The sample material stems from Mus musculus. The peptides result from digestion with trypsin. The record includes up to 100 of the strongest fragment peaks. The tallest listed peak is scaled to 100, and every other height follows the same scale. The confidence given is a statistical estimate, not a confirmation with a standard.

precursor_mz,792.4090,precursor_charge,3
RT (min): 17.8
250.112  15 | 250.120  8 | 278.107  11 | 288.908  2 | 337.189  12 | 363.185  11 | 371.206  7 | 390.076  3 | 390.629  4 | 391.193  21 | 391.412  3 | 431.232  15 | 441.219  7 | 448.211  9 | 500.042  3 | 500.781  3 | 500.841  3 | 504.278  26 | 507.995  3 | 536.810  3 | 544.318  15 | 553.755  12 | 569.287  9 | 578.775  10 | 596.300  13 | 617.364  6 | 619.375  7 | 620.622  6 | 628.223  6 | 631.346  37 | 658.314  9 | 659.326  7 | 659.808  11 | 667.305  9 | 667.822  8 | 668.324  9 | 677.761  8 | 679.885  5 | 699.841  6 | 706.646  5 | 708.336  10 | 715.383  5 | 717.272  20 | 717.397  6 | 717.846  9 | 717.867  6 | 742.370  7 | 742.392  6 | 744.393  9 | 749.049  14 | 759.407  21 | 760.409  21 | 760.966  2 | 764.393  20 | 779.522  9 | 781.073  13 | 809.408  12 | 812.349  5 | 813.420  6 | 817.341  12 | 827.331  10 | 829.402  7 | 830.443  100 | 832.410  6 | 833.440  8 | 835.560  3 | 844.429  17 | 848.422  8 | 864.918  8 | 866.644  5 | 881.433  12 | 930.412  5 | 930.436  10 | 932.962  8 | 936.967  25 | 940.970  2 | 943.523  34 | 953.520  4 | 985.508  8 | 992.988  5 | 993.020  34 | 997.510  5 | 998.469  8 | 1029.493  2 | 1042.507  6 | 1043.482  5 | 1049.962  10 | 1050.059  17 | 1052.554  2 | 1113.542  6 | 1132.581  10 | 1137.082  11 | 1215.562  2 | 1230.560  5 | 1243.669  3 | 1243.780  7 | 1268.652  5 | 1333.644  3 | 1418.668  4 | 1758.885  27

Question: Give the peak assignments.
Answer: 830.44 y8, 631.35 y6, 943.52 y9, 993.02 y18++, 1758.89 y16, 504.28 b4, 391.19 b3, 759.41 y7, 764.39 y14++, 844.43 y15++, 431.23 y4, 544.32 y5, 1132.58 b9, 708.34 b12-NH3++, 658.31 b11-H2O++, 250.12 a2, 848.42 b7, 985.51 b8, 371.21 y7-H2O++, 813.42 y8-NH3, 617.36 b5, 742.39 y7-NH3, 1243.67 y12, 1333.64 b11

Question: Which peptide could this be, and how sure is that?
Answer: NYLLLAC(+57.02)HFSNVLAQSIQAGR (prob. 0.99)

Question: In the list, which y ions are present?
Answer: y4, y5, y6, y7, y8, y9, y12, y14, y15, y16 and y18.

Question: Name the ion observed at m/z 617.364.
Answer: For m/z 617.364, the assignment is b5: the first 5 residues (NYLLL), charge 1+.